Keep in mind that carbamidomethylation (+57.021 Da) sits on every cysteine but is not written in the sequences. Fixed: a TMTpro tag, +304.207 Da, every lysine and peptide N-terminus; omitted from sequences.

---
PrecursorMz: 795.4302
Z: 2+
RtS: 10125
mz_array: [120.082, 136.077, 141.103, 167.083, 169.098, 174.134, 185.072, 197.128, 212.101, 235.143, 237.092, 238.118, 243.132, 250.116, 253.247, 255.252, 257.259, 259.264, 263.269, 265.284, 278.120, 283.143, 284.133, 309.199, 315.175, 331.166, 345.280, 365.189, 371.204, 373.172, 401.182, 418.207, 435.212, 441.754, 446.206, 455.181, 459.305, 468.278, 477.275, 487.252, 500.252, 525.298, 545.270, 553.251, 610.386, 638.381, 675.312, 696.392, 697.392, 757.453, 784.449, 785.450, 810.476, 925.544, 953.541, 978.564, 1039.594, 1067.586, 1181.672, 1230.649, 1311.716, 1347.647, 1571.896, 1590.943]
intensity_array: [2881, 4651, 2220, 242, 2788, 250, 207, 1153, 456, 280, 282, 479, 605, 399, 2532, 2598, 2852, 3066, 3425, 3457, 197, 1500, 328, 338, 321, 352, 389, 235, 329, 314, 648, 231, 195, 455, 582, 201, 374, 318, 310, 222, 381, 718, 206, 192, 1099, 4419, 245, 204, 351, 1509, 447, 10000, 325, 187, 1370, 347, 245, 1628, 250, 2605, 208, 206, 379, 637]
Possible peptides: {"YGLFPANYVEL": 0.99}
Theoretical neutral mass: 1588.8462 Da; Bonds covered: 7 of 10; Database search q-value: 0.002; Protein's organism: Cricetulus griseus; Observed mass: 1588.846 Da
Marked peaks:
468.278	b1
525.298	b2
638.381	b3
785.450	b4
953.541	b6
1067.586	b7
1230.649	b8
243.132	y2-H2O
1311.716	b9-H2O
610.386	a3
757.453	a4
925.544	a6
1039.594	a7
141.103	int PA-CO
169.098	int PA
446.206	int PANY
545.270	int PANYV
120.082	imm. F
136.077	imm. Y

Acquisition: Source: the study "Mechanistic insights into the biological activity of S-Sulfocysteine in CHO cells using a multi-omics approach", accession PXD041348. Species of origin: Cricetulus griseus. Experimental condition: run type: fraction series; strain: CHO-K1 GS; material: cells; extract: tryptic peptides, high pH reversed-phase fraction; fraction: fraction 3. Enzyme: trypsin. What were the spectra measured on? timsTOF Pro.